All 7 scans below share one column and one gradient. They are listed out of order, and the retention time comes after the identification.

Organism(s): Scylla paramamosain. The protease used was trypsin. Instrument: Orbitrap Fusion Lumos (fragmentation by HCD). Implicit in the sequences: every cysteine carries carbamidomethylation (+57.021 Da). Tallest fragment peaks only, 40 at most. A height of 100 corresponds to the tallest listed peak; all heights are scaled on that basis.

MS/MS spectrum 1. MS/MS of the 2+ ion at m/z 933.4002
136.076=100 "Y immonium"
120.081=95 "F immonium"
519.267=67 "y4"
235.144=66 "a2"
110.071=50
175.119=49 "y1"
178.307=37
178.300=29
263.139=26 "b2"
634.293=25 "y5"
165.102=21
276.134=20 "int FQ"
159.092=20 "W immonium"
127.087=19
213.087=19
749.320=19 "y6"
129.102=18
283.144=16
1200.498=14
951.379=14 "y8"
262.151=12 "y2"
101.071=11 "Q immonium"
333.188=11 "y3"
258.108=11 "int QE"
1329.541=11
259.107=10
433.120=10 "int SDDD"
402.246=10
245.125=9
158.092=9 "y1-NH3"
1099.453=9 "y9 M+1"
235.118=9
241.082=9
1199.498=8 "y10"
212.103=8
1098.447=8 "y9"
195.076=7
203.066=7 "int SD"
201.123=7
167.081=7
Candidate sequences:
* VYFQETFSDDDWASR (confidence 0.99)
Retention time: 47.2 min

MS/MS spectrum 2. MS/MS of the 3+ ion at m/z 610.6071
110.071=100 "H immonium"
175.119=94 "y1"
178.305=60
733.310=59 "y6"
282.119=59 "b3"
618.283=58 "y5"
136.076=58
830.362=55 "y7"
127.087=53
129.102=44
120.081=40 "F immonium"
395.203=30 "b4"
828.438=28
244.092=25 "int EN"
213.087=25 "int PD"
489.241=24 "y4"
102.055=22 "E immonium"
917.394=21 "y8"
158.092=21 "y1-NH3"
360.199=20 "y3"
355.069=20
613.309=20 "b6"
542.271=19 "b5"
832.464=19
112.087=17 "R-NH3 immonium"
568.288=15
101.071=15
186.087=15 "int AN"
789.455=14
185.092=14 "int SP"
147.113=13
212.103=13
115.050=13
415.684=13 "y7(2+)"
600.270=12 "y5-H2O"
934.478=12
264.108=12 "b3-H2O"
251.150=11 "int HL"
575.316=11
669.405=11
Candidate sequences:
* SGHLFANADSPDEENAR (confidence 0.99)
Retention time: 17.3 min

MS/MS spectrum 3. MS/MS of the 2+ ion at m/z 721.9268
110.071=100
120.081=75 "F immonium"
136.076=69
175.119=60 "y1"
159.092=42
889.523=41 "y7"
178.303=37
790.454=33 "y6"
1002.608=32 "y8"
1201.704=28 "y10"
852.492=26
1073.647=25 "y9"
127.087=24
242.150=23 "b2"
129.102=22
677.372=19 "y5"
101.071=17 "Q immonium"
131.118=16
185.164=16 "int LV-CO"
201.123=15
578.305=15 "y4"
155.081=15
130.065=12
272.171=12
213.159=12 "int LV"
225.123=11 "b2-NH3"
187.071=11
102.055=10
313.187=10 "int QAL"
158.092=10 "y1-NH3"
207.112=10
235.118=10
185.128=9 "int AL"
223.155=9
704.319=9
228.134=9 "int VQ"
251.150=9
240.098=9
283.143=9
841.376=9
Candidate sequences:
* LQQALVLVQFQR (confidence 0.99)
Retention time: 47.1 min

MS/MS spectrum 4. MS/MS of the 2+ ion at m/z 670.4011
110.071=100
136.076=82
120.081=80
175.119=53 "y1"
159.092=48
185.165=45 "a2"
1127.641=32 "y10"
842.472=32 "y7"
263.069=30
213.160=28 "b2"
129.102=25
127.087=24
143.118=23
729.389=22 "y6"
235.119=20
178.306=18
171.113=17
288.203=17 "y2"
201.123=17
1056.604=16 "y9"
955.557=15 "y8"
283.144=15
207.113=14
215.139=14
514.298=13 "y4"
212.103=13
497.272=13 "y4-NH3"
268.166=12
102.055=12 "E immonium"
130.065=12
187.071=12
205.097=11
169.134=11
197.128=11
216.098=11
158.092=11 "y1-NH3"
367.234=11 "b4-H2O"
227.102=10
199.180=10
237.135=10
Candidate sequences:
* IVATILTNPELR (confidence 0.99)
Retention time: 42.6 min

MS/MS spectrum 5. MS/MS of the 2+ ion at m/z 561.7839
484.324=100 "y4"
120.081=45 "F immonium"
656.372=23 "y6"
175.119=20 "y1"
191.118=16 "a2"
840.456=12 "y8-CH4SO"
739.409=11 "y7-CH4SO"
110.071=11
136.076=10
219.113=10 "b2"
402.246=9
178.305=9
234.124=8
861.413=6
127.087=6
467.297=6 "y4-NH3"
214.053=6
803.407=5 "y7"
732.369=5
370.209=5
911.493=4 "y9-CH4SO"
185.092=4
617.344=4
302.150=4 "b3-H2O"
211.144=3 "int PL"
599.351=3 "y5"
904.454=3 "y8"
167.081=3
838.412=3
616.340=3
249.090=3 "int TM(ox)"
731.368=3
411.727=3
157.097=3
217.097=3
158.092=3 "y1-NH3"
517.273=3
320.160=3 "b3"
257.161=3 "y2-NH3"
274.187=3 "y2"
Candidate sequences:
* FATM(ox)GDPLVR (confidence 0.99)
Retention time: 25.4 min

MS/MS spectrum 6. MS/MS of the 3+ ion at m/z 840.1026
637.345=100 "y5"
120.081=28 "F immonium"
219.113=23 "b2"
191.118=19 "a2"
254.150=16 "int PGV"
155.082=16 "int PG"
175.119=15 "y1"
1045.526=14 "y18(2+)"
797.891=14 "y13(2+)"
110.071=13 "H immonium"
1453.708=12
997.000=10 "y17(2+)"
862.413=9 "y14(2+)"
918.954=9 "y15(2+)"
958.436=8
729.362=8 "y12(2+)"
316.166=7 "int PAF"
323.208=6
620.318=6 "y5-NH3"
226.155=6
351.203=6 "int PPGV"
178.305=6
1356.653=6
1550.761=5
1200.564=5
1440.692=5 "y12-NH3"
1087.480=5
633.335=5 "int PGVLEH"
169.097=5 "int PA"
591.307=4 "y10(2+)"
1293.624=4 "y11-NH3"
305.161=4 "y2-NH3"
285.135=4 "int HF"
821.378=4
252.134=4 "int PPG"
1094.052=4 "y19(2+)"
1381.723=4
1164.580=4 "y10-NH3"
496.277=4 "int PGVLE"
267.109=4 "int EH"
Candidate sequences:
* FALPPGVLEHFETATRDPAFFR (confidence 0.99)
Retention time: 56.3 min

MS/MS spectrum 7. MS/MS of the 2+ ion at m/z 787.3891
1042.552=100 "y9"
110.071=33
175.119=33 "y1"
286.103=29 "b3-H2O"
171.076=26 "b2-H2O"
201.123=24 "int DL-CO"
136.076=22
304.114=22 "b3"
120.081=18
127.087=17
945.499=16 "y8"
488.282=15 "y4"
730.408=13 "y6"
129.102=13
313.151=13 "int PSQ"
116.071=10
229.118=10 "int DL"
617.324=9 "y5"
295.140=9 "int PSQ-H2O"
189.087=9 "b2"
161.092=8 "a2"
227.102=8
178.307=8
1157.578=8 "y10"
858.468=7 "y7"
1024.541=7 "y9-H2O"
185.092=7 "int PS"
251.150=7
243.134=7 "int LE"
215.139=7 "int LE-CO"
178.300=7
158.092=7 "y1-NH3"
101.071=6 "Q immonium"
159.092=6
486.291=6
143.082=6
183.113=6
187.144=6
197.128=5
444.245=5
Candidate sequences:
* STDLDPSQLEALER (confidence 0.99)
Retention time: 43.5 min